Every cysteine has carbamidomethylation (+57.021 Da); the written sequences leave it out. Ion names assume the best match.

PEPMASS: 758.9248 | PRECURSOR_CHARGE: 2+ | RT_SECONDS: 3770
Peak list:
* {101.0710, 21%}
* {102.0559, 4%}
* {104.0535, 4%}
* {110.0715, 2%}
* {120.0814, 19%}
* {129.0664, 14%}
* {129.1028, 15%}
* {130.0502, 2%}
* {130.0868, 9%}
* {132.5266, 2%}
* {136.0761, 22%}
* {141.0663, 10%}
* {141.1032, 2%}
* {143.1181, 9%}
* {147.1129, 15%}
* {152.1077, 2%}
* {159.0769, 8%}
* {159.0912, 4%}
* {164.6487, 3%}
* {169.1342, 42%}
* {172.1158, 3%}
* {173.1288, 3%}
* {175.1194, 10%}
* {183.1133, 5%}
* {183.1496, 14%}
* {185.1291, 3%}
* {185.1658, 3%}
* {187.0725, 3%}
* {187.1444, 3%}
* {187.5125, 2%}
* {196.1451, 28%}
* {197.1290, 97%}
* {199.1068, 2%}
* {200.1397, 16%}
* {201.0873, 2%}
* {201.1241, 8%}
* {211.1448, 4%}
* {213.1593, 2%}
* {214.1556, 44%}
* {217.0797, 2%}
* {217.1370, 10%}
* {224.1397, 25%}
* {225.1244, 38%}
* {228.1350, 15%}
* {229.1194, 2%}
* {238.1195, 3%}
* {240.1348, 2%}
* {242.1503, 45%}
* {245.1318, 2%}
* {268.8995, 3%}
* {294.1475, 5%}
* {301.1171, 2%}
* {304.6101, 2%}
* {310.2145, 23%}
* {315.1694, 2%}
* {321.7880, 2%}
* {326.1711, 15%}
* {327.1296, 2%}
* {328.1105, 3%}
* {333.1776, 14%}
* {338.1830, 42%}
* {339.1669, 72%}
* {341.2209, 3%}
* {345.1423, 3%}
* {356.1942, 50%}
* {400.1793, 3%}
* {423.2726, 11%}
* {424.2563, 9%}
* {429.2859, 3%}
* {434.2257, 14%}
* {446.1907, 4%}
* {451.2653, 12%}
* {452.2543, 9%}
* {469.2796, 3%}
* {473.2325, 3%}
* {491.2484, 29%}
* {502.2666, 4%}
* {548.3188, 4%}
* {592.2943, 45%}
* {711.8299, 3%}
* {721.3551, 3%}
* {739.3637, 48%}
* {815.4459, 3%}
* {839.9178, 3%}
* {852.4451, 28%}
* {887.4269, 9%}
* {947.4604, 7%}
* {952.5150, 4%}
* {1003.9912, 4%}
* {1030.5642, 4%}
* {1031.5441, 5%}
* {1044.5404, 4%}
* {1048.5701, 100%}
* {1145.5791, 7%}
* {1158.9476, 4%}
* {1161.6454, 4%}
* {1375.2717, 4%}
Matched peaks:
y1: 147.1129
y3: 333.1776
y4: 434.2257
y5: 491.2484
y6: 592.2943
y7: 739.3637
y8: 852.4451
y10: 1048.5701
y11: 1161.6454
b2: 242.1503
b3: 356.1942
b4: 469.2796
y1-H2O: 129.1028
y1-NH3: 130.0868
y3-H2O: 315.1694
y5-H2O: 473.2325
y7-H2O: 721.3551
y10-H2O: 1030.5642
y10-NH3: 1031.5441
b2-H2O: 224.1397
b2-NH3: 225.1244
b3-H2O: 338.1830
b3-NH3: 339.1669
b4-H2O: 451.2653
b4-NH3: 452.2543
b5-H2O: 548.3188
a1: 101.0710
a2: 214.1556
int. TG-H2O: 141.0663
int. TG: 159.0769
int. PV-CO: 169.1342
int. LP-CO: 183.1496
int. VI-CO: 185.1658
int. GE: 187.0725
int. PV: 197.1290
int. LN-CO: 200.1397
int. LP: 211.1448
int. VI: 213.1593
int. LN: 228.1350
int. LPV: 310.2145
int. LNL: 341.2209
int. GTGE: 345.1423
int. NLPV: 424.2563
immonium E: 102.0559
immonium F: 120.0814
Interpretation: QLNLPVIFTGTGEK
Chance of being right: 99%
Molecular formula: C69H113N17O21
Calculated monoisotopic mass: 1515.8297 Da
Error: +3.5 ppm
Intensity explained: 78%
Bond coverage: 10 of 13
Source protein: Signal recognition particle-docking protein FtsY (HMPREF9195_01716, A0AA87NNT8)
Position in protein: 259-272

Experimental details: Proteins were proteolysed with trypsin. Spectrometer: Q Exactive.